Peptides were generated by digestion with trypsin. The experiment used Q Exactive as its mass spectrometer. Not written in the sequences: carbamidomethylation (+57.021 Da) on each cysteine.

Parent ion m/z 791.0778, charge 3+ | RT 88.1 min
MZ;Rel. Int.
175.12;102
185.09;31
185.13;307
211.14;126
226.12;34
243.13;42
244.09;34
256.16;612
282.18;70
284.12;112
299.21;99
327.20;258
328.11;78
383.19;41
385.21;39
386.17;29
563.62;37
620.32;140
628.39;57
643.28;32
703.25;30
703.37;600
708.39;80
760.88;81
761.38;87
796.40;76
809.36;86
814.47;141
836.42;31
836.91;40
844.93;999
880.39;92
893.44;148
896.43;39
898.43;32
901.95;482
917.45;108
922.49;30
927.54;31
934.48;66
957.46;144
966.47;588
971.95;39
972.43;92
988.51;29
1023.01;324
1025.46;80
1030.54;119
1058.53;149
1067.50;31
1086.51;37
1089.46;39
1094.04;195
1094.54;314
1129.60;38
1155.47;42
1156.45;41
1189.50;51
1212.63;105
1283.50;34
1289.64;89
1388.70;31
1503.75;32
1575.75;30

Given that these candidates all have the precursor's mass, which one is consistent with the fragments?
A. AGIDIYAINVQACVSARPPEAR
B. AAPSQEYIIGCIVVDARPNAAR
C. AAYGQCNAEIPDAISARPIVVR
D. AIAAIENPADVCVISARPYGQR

(D)
Matched b and y ions: 3 for A, 3 for B, 1 for C and 15 for D.

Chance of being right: 99%
Interpreted peaks: 175.12 = y1, 620.32 = y5, 934.48 = y8, 703.37 = y12^2+, 760.88 = y13^2+, 796.40 = y14^2+, 844.93 = y15^2+, 901.95 = y16^2+, 1023.01 = y18^2+, 1058.53 = y19^2+, 1094.04 = y20^2+, 185.13 = b2, 256.16 = b3, 327.20 = b4, 966.47 = b10, 917.45 = y8-NH3, 1030.54 = y9-NH3, 1129.60 = y10-NH3, 1289.64 = y11-NH3, 1388.70 = y12-NH3, 1503.75 = y13-NH3, 836.42 = y15-NH3^2+, 893.44 = y16-NH3^2+, 957.46 = y17-H2O^2+, 299.21 = a4, 243.13 = int. IE, 244.09 = int. EN, 284.12 = int. PAD, 383.19 = int. PADV, 385.21 = int. AAIE, 761.38 = y13^2+ isotope, 1094.54 = y20^2+ isotope